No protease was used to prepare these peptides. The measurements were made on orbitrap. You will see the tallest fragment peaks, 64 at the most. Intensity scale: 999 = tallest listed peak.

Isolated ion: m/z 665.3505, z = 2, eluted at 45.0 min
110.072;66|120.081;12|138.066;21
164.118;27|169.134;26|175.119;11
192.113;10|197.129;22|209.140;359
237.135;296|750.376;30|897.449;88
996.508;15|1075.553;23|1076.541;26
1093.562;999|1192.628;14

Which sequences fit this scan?
HVPVFGSTSGSVR - very high, 99%

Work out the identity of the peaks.
1093.562 y(11), 209.140 a(2), 237.135 b(2), 897.449 y(9), 110.072 immonium H, 750.376 y(8), 1076.541 y(11)-17, 169.134 VP-28 internal, 1075.553 y(11)-18, 197.129 VP internal, 996.508 y(10), 1192.628 y(12), 120.081 immonium F, 175.119 y(1)

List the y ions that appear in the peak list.
y1, y8, y9, y10, y11 and y12.

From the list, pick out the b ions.
b2.

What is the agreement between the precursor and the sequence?
Theory gives m/z 665.3491; the error is then +2.1 ppm.